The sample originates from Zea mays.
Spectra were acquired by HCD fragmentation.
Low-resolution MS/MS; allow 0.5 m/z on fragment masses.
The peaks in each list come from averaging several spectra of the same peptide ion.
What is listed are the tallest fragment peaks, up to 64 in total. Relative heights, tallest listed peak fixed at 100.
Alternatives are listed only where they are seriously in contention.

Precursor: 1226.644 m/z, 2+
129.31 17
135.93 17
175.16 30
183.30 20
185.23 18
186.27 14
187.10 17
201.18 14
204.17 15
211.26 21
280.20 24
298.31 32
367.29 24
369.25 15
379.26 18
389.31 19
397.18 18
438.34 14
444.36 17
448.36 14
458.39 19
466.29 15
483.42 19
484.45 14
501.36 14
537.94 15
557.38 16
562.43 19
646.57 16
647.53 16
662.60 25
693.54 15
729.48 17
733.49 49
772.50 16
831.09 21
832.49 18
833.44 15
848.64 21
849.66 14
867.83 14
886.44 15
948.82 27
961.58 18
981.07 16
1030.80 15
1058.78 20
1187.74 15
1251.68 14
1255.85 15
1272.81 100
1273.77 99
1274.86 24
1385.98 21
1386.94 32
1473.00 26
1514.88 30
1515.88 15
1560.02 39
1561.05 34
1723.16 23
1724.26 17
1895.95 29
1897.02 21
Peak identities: y1 at 175.16, b2 at 185.23, b3-H2O at 280.20, b3 at 298.31, b4 at 458.39, b5 at 557.38, y13++ at 729.48, y7 at 772.50, y8 at 886.44, y18++ at 948.82, y12 at 1386.94, y14 at 1514.88, y14 13C at 1515.88, y18 at 1895.95, y18 13C at 1897.02
Suggested sequence: ALIC(cam)VPNGLGAIC(cam)LNNQGLEAVR
Probability: 0.99
Other candidates: none
Molecular formula: C104H178N32O32S2; Theoretical neutral mass: 2451.2726 Da; Explained intensity: 24%; Residues the ladder does not order: A1-L2, P6-L9, I12-N15, Q17-V22